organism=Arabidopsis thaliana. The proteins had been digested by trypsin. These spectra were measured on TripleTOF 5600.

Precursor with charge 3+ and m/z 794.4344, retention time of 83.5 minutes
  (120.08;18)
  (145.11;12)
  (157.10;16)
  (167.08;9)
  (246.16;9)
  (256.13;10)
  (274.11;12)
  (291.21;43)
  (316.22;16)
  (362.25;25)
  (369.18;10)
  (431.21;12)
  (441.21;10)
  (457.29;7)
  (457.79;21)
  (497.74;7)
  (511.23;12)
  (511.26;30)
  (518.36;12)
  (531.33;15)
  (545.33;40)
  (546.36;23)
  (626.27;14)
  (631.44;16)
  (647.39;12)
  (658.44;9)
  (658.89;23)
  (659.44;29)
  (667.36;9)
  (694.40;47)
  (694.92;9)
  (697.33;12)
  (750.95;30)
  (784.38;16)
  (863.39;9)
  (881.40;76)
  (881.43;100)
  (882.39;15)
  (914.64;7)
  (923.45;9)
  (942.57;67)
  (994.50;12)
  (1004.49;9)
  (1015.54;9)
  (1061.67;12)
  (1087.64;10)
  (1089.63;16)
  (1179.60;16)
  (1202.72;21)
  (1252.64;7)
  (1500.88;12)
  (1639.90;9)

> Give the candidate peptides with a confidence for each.
(itraq4)-EK(itraq4)LPWFLNALPSADC(mmts)AK(itraq4)
Est. probability: 99%

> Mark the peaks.
291.21: y1; 362.25: y2; 256.13: y3²⁺; 626.27: y4; 697.33: y5; 881.40: y7; 441.21: y7²⁺; 497.74: y8²⁺; 546.36: b2; 659.44: b3; 942.57: b5; 1089.63: b6; 545.33: b6²⁺; 1202.72: b7; 658.89: b8²⁺; 694.40: b9²⁺; 1500.88: b10; 750.95: b10²⁺; 863.39: y7-H2O; 246.16: a1; 518.36: a2; 631.44: a3; 274.11: SAD internal; 431.21: PWF internal

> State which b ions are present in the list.
b2, b3, b5, b6, b7, b8, b9 and b10.

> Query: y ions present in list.
y1, y2, y3, y4, y5, y7 and y8.

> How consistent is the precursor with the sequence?
Calculated m/z 794.4289 implies an error of +6.9 ppm.